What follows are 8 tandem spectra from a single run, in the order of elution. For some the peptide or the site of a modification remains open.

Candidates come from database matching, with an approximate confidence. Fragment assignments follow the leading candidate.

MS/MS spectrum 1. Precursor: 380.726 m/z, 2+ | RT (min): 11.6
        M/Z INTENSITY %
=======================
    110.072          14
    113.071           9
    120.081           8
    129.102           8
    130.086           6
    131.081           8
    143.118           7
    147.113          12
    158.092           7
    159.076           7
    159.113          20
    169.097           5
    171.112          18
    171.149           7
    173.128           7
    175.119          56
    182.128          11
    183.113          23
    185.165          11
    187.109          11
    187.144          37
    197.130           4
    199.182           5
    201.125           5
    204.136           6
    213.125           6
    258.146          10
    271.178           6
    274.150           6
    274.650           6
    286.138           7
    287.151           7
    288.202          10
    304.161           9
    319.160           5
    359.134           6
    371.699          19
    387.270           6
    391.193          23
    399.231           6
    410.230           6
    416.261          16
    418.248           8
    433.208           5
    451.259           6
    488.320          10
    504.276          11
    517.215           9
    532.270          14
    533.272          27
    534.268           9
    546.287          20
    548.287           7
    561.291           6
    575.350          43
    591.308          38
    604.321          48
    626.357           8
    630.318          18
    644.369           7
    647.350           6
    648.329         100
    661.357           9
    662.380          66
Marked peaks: [(175.119, "y1"), (418.248, "y3"), (647.350, "y6"), (171.112, "b2"), (158.092, "y1-NH3"), (143.118, "a2")]
Peptide call: LGATSRR
P(correct): 35%
Alternatives: SLGDVLR at M+1 [25%]
Another sequence also explains some of the peaks.
Observed mass: 759.437 Da

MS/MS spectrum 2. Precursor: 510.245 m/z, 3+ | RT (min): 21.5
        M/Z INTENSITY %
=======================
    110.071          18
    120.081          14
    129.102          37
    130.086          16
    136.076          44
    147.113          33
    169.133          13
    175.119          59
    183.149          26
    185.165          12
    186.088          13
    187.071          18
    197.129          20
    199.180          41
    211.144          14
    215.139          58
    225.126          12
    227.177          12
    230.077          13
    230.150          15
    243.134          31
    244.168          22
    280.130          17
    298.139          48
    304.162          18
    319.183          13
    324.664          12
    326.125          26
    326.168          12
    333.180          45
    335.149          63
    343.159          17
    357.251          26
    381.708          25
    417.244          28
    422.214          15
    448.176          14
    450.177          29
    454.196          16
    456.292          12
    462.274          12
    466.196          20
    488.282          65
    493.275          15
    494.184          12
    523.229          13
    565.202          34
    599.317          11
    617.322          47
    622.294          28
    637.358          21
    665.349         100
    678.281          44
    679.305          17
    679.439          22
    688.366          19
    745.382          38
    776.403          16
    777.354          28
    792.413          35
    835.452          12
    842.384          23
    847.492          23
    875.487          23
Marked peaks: no ion series assigned
Peptide call: unidentified
Observed mass: 1527.713 Da

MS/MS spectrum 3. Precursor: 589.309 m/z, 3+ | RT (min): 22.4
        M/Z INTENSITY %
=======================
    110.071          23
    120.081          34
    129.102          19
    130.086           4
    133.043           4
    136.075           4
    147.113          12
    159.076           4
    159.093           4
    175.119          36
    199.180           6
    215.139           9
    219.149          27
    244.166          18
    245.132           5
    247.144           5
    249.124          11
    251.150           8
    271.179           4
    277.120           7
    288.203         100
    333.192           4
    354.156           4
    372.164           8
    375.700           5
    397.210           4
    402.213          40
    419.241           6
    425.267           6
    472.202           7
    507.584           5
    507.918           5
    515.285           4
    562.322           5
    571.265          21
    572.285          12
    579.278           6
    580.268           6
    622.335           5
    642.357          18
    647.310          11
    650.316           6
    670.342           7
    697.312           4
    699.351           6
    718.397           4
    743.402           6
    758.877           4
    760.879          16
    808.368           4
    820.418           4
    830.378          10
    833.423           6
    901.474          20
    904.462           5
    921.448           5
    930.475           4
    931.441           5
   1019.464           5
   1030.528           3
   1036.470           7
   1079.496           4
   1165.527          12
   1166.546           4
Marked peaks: no ion series assigned
Peptide call: no reliable match
Observed mass: 1764.905 Da

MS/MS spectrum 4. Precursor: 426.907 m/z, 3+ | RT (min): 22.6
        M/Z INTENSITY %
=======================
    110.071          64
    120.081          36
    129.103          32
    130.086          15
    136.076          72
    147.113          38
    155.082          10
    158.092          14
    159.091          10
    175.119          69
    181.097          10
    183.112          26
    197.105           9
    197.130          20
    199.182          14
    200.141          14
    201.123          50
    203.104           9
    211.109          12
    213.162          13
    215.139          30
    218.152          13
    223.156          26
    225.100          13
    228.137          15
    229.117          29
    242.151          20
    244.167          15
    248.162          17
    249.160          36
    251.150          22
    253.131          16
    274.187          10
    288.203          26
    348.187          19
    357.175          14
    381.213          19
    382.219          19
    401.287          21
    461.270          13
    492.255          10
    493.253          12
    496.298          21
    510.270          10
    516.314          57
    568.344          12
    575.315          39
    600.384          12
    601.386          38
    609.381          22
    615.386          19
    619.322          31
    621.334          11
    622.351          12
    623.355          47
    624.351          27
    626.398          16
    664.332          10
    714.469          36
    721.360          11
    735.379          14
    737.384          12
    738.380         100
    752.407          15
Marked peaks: [(175.119, "y1"), (288.203, "y2"), (401.287, "y3"), (516.314, "y4"), (615.386, "y5"), (129.103, "b2(2+)"), (664.332, "b5"), (158.092, "y1-NH3"), (136.076, "imm(Y)")]
Peptide call: KKDYEVDLLR
P(correct): 90%
Calculated mass: 1277.6980 Da
Explained intensity: 21%
Protein's organism: Bos taurus
Observed mass: 1277.699 Da

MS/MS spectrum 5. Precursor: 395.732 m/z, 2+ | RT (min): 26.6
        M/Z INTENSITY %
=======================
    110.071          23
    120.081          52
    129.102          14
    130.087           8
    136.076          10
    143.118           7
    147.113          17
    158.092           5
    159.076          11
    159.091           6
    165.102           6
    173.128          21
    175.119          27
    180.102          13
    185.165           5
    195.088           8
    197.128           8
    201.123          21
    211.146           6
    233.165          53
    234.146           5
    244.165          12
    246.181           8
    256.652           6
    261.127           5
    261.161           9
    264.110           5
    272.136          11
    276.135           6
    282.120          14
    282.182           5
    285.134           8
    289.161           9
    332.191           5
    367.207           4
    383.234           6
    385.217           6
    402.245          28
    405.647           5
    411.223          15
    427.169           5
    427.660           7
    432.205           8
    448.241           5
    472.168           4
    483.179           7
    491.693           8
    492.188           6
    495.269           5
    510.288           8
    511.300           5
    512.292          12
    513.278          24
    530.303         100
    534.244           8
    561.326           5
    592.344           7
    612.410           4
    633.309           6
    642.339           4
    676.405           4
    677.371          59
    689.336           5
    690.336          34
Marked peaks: no ion series assigned
Peptide call: not identified
Observed mass: 789.449 Da

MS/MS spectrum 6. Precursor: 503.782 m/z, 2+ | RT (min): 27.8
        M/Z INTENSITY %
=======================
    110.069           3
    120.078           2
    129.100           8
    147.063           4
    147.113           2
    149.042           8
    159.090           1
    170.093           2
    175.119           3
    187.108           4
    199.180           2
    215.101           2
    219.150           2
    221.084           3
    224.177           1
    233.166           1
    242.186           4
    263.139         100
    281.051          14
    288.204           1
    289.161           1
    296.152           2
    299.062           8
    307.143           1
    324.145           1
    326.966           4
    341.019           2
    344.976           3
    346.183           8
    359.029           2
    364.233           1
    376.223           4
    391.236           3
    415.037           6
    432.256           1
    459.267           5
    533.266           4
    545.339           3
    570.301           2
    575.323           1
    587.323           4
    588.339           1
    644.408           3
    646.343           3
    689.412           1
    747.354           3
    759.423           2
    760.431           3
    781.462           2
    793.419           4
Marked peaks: no ion series assigned
Peptide call: unidentified
Observed mass: 1005.549 Da

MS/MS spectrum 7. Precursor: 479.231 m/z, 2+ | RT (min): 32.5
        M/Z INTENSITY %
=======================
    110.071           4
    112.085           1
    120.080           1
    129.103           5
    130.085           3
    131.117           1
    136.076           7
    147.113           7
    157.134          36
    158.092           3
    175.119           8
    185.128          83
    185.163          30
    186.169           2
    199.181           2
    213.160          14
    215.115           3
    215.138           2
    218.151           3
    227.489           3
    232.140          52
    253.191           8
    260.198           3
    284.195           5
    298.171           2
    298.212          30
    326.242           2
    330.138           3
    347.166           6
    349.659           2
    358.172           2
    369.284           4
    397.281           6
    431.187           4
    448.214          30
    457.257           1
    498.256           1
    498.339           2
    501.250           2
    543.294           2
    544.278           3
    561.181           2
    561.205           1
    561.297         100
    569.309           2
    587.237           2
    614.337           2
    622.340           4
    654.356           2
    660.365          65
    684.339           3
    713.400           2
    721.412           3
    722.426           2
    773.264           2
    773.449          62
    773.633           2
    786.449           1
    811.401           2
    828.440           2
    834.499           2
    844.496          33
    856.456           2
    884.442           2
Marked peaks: [(147.113, "y1"), (218.151, "y2"), (569.309, "y5"), (684.339, "y6"), (129.103, "y1-H2O"), (130.085, "y1-NH3"), (120.080, "imm(F)")]
Peptide call: IC[Carbamidomethyl]DFGFAK
P(correct): 50%
Observed mass: 956.447 Da
Probable co-eluting peptide: IALVITDGR (2+), giving y1 175.119, b2 185.128, y2 232.140, b3 298.212, y3 347.166, b4 397.281, y4 448.214, y5 561.297, y6 660.365, y7 773.449

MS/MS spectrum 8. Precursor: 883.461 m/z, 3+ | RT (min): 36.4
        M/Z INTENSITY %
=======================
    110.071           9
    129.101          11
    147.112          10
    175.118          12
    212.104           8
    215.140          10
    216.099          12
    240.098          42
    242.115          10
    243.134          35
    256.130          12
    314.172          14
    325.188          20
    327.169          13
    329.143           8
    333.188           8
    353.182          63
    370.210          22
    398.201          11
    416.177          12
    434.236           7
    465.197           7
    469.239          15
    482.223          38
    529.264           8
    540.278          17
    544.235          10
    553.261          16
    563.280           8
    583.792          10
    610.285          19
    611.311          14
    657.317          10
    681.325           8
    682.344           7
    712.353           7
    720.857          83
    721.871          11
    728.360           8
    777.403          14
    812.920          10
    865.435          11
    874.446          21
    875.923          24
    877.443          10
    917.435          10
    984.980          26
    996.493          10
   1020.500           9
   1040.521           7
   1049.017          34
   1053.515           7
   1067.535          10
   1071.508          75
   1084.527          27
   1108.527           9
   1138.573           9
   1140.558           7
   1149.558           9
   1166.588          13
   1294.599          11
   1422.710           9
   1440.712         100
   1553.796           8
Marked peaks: no ion series assigned
Peptide call: unidentified
Observed mass: 2647.361 Da

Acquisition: Sample source (organism): Bos taurus. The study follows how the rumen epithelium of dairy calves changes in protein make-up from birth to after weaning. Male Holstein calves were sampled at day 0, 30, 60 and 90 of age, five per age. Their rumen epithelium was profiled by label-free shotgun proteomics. Sample details: strain: Holstein; material: rumen epithelium. Protease: trypsin. Precursors were fragmented using HCD; instrument: Q Exactive HF.